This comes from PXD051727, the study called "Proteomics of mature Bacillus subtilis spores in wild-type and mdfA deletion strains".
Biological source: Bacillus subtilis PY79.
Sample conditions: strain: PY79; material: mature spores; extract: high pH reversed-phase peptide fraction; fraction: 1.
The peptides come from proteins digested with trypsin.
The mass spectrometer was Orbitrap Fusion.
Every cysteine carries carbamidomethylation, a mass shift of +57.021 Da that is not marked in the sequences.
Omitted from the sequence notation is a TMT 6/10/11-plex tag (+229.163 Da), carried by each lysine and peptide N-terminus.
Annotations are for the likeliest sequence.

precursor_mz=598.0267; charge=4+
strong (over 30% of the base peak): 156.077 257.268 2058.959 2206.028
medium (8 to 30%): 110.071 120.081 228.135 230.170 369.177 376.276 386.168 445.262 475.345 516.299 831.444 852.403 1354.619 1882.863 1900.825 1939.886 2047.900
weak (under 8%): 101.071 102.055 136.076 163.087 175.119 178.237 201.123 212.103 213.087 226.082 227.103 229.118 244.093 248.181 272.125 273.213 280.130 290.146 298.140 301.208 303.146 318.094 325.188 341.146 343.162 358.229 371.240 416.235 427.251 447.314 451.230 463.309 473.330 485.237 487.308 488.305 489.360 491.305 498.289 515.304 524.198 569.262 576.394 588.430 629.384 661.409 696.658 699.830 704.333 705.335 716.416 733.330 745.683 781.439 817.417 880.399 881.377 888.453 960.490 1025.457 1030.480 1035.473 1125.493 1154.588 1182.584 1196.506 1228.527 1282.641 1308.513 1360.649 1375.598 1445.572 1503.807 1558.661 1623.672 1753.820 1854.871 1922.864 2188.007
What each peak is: y1 at 156.077, y2 at 303.146, y8 at 1035.473, y12 at 1445.572, y13 at 1558.661, b1 at 301.208, b2 at 358.229, b3 at 445.262, b4 at 516.299, b5 at 629.384, b6 at 716.416, b7 at 831.444, b10 at 1182.584, b15 at 1753.820, b16 at 1882.863, b17 at 1939.886, b3-H2O at 427.251, b4-H2O at 498.289, b17-NH3 at 1922.864, a1 at 273.213, a4 at 488.305, a10 at 1154.588, a16 at 1854.871, imm. E at 102.055, imm. H at 110.071, imm. F at 120.081, whole tag at 230.170
Peptide: AGSALSDISEGDNREEGFFH and a sodium ion in place of a proton (+21.982 Da), position not fixed by the fragments
Assignment confidence: 90%
Neutral mass: 2388.078 Da